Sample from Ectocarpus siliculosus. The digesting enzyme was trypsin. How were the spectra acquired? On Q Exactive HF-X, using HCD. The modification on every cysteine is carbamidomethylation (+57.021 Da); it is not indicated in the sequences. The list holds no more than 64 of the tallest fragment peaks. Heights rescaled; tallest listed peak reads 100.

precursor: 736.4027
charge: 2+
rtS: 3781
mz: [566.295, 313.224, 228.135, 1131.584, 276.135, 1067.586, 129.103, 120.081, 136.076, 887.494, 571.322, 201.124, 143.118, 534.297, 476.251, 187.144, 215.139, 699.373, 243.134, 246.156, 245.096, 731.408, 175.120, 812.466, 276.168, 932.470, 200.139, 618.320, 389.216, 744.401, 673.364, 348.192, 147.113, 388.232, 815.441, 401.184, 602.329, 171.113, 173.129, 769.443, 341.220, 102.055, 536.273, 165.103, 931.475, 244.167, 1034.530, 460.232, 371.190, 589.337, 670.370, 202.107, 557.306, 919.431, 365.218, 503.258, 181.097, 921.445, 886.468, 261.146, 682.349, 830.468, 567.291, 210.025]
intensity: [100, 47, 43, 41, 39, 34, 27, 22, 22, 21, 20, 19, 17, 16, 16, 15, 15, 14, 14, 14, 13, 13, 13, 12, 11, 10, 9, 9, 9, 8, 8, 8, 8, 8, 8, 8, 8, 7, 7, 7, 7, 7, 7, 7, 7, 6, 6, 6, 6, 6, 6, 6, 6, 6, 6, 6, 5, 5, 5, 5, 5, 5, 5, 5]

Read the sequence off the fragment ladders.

The precursor has m/z 736.4027 and charge 2+, which gives a neutral mass of 1470.791 Da.

Stepping through the y ions from the C-terminus, beginning from water plus a proton (19.018):
y1 175.120: +156.102 = R
y2 276.168: +101.048 = T
y ion 618.320: +342.152 = a stretch that the mass alone does not identify
y ion 731.408: +113.088 = L/I
y ion 830.468: +99.060 = V
y ion 887.494: +57.026 = G
y ion 1034.530: +147.036 = M(+15.99)
y ion 1131.584: +97.054 = P
Taking the last y ion from MH+ leaves 340.21 = a stretch that the mass alone does not identify

b ions: N-terminus first, starting mass one proton (1.007):
b2 171.113: +170.106 = possibly A + V, or G + L/I
b3 228.135: +57.022 = G
b4 341.220: +113.085 = L/I
b ion 1067.586: +726.366 = a stretch that the mass alone does not identify
Last b ion to MH+ minus water: 386.20 = a stretch that the mass alone does not identify

b 1067.586 plus y 618.320 differs from the neutral mass plus two protons by 213.10 = possibly N + V
b 1067.586 plus y 276.168 differs from the neutral mass plus two protons by 129.05 = E

These singly charged ions give only part of the sequence: <gap 170.106>GLPM[Oxidation]GVL<gap 213.10>ETR. Leu and Ile weigh the same, so both are written L.

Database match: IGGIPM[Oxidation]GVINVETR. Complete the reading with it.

IG weighs 170.106, for the gap of 170.106.
NV weighs 213.111, for the gap of 213.10.
Peptide mass: 1470.786 Da (calculated).

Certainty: 0.99
Marked peaks:
175.120 → y1
276.168 → y2
618.320 → y5
731.408 → y6
830.468 → y7
887.494 → y8
1034.530 → y9
1131.584 → y10
566.295 → y10++
171.113 → b2
228.135 → b3
341.220 → b4
1067.586 → b11
812.466 → y7-H2O
534.297 → y10-CH4SO++
567.291 → b6-H2O
143.118 → a2
200.139 → a3
313.224 → a4
245.096 → int(PM[Oxidation])
401.184 → int(PM[Oxidation]GV)
102.055 → imm(E)
Apparently also in the isolation window: M[Oxidation]GRVPLVNDGDNLIQPIDAR, charge 3, m/z 737.05; its peaks: y2 246.156, b4 460.232, y5 571.322, b6 670.370, b7 769.443